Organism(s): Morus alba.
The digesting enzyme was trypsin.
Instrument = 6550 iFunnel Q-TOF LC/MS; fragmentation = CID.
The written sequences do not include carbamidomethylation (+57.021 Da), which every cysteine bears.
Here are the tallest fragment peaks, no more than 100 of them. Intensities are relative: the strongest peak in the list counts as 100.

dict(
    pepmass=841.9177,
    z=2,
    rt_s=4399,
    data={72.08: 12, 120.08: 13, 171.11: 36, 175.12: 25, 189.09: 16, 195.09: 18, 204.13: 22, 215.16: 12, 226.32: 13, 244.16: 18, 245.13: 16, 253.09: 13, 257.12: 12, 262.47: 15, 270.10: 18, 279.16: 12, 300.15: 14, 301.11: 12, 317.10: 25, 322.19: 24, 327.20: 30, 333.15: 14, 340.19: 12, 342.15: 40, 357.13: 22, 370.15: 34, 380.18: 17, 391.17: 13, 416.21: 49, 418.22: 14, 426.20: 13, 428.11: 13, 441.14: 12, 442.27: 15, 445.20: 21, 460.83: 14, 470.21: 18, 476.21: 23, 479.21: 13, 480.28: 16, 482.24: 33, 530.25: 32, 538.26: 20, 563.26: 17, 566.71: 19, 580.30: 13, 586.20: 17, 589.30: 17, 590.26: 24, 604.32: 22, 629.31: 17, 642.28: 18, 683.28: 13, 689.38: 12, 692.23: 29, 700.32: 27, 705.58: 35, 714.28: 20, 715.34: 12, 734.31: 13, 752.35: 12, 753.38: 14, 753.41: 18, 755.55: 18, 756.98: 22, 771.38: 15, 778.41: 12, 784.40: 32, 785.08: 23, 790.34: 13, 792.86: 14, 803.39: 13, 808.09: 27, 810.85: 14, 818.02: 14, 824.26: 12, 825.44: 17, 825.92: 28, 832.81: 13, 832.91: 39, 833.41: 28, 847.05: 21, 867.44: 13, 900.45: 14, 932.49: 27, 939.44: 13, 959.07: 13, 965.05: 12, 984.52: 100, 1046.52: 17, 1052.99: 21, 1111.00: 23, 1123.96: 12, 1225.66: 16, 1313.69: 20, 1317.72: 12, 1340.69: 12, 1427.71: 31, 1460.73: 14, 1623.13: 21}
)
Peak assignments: imm. F = 120.08; a2 = 195.09; y2 = 204.13; a3 = 342.15; b3 = 370.15; y4 = 416.21; y5 = 530.25; y11++ = 580.30; precursor-H2O++ = 832.91; precursor-NH3++ = 833.41; y9 = 932.49; y10 = 1046.52; y13 = 1313.69; y14 = 1460.73
Candidate sequences:
1) (fo)-GHFGPINALAFNPDGK [speculative, 35%]
Precursor neutral mass: 1681.821 Da